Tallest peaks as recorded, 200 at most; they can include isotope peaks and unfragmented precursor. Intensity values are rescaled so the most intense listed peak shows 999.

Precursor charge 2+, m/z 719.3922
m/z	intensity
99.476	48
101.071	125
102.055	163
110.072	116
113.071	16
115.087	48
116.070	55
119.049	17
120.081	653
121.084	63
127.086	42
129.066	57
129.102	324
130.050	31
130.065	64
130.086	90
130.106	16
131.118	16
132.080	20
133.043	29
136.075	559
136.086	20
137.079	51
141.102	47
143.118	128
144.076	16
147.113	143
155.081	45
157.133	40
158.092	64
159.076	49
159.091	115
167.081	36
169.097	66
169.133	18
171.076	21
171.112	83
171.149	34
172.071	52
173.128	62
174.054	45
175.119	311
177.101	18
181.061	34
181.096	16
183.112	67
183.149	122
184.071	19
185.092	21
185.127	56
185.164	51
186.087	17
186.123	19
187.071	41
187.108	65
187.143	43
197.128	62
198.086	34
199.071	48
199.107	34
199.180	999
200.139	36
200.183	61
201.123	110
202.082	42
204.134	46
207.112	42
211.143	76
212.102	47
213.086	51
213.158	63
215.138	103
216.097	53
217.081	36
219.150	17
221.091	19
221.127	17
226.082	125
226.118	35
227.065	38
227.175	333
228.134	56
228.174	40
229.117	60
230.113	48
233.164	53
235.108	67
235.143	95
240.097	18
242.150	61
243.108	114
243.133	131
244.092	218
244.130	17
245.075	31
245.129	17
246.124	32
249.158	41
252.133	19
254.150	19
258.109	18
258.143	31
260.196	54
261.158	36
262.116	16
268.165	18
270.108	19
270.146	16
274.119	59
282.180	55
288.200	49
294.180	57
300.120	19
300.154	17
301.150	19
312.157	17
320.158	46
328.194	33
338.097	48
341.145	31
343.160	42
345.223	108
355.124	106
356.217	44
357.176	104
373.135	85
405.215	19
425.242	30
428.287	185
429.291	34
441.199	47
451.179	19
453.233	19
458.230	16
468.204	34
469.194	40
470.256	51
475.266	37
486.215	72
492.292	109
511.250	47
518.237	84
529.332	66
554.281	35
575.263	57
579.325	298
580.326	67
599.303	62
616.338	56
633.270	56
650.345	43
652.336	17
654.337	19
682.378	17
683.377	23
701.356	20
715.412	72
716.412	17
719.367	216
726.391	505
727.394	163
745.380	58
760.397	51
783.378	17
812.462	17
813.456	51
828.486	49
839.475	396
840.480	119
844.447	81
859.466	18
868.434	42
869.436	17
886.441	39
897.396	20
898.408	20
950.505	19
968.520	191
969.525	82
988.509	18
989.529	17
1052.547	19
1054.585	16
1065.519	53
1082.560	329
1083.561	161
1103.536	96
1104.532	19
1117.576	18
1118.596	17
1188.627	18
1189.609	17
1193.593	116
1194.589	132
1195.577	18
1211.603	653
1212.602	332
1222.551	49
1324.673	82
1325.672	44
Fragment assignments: 175.12 [y1 +R], 288.20 [y2 +I], 345.22 [y3 +G], 492.29 [y4 +F], 579.33 [y5 +S], 726.39 [y6 +F], 839.48 [y7 +L], 968.52 [y8 +E], 1082.56 [y9 +N], 1211.60 [y10 +E], 227.18 [b2 +II], 356.22 [b3 +E], 470.26 [b4 +N], 599.30 [b5 +E], 158.09 [y1-NH3], 328.19 [y3-NH3], 475.27 [y4-NH3], 950.51 [y8-H2O], 1193.59 [y10-H2O], 654.34 [y11-NH3²⁺], 453.23 [b4-NH3], 199.18 [a2], 143.12 [internal GI-CO], 171.11 [internal GI], 207.11 [internal FS-CO], 215.14 [internal IE-CO], 216.10 [internal EN-CO], 226.08 [internal EN-H2O], 233.16 [internal LF-CO], 235.11 [internal FS], 243.13 [internal IE], 244.09 [internal EN], 261.16 [internal LF], 355.12 [internal ENE-H2O], 357.18 [internal IEN], 373.14 [internal ENE], 405.22 [internal SFGI], 486.22 [internal IENE], 102.06 [immonium E], 120.08 [immonium F], 121.08 [immonium F+i], 200.18 [a2+i], 580.33 [y5+i], 727.39 [y6+i], 840.48 [y7+i], 969.53 [y8+i], 1083.56 [y9+i], 1194.59 [y10-H2O+i], 1212.60 [y10+i]
Top candidate: IIENELFSFGIR
Reliability: 99%
Modifications: none
Chemical formula: C67H104N16O19
Matched intensity: 52%
Bonds covered: 10 of 11
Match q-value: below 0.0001
Protein match: Uncharacterized protein (PHATRDRAFT_51277, B7GDU6)
Residues: 164-175

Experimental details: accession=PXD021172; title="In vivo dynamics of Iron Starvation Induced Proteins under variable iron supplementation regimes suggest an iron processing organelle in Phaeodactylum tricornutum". Derived from Phaeodactylum tricornutum. Recorded for this sample: material: cells. Digestion protease: trypsin. Data were collected on Q Exactive Plus.